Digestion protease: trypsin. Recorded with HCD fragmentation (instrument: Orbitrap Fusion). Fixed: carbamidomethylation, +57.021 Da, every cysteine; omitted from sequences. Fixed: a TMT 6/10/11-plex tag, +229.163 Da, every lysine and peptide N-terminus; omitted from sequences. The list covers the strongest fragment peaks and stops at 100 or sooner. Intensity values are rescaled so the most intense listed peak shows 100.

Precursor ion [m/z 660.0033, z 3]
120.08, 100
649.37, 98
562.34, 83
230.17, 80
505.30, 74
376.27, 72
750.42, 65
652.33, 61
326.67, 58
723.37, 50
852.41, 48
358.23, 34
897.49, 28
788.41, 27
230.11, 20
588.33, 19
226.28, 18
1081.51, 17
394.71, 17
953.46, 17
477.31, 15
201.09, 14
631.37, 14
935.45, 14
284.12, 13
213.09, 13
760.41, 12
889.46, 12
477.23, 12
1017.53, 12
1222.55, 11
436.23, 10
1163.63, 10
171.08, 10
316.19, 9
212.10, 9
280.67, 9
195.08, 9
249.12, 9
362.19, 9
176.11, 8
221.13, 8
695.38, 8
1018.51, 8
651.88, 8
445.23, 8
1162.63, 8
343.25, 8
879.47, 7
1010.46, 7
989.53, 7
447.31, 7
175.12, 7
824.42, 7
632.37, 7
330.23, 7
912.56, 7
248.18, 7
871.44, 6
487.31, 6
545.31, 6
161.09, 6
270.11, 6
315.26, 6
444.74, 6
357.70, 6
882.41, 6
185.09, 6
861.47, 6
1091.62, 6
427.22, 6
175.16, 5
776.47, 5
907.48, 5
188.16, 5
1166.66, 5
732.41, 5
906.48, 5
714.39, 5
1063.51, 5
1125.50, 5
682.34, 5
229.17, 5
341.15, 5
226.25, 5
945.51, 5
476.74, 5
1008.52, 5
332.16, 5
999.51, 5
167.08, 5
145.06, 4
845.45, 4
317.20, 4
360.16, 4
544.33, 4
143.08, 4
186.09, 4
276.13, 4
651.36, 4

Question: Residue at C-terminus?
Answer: Residue: lysine (K).

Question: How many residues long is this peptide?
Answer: 13 residues.

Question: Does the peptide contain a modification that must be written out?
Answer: Yes. Mods: oxidation on M3.

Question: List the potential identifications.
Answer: QFM(+15.99)AETQFTSGEK (near certain)

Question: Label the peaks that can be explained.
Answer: 376.27 -> y1, 562.34 -> y3, 649.37 -> y4, 750.42 -> y5, 897.49 -> y6, 358.23 -> b1, 505.30 -> b2, 652.33 -> b3, 723.37 -> b4, 852.41 -> b5, 953.46 -> b6, 1081.51 -> b7, 487.31 -> y2-H2O, 544.33 -> y3-H2O, 545.31 -> y3-NH3, 732.41 -> y5-H2O, 879.47 -> y6-H2O, 1008.52 -> y7-NH3, 588.33 -> b3-CH4SO, 788.41 -> b5-CH4SO, 889.46 -> b6-CH4SO, 935.45 -> b6-H2O, 1063.51 -> b7-H2O, 330.23 -> a1, 695.38 -> a4, 824.42 -> a5, 145.06 -> internal SG, 201.09 -> internal AE, 212.10 -> internal TQ-H2O, 221.13 -> internal FT-CO, 230.11 -> internal TQ, 249.12 -> internal FT, 276.13 -> internal QF, 120.08 -> immonium F, 230.17 -> whole tag

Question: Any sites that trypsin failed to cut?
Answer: There are none.

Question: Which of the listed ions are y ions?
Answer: y1, y3, y4, y5 and y6.

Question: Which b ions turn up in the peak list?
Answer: b1, b2, b3, b4, b5, b6 and b7.

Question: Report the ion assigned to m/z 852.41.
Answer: m/z: 852.41 | Ion: b5 | Description: the first 5 residues (QFMAE), charge 1+